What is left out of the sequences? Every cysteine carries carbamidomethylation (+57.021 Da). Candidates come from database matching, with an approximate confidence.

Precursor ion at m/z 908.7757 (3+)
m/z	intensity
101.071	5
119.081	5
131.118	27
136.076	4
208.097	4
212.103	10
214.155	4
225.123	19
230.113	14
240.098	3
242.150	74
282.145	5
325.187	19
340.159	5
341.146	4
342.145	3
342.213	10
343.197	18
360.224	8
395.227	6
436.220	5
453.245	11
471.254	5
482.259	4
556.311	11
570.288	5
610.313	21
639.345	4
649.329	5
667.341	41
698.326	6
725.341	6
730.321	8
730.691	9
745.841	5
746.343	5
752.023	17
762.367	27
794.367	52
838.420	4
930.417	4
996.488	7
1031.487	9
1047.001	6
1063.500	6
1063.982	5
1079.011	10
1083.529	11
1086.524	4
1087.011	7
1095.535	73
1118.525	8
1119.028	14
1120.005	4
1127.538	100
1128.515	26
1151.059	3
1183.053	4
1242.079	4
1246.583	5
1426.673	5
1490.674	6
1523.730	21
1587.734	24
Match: LQTQPPSLSGQPPM[Oxidation]YSGTLDCFRK
Estimated confidence: 0.99
Elemental formula: C118H186N32O38S2; Calculated mass: 2723.3047 Da; Precursor error: +0.2 ppm; Intensity explained: 73%; Bonds covered: 13 of 23
Marked peaks: 610.313 y4, 725.341 y5, 838.420 y6, 996.488 y8, 1083.529 y9, 1246.583 y10, 1490.674 y12, 745.841 y12^2, 1587.734 y13, 794.367 y13^2, 930.417 y16^2, 1079.011 y19^2, 1127.538 y20^2, 1242.079 y22^2, 242.150 b2, 343.197 b3, 471.254 b4, 1426.673 y12-CH4SO, 1523.730 y13-CH4SO, 762.367 y13-CH4SO^2, 1047.001 y19-CH4SO^2, 1095.535 y20-CH4SO^2, 1118.525 y20-H2O^2, 1119.028 y20-NH3^2, 1183.053 y21-NH3^2, 225.123 b2-NH3, 325.187 b3-H2O, 453.245 b4-H2O, 214.155 a2, 212.103 int QT-H2O, 230.113 int QT, 282.145 int PPS, 342.145 int PPM[Oxidation], 395.227 int PPSL, 482.259 int PPSLS, 570.288 int PSLSGQ, 101.071 Q immonium, 136.076 Y immonium, 746.343 y12^2+i

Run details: Taxon: Mus musculus. Sample details: genotype: wild type; material: heart; extract: integral membrane fraction (carbonate-extracted); time: adult. Cleavage enzyme: trypsin.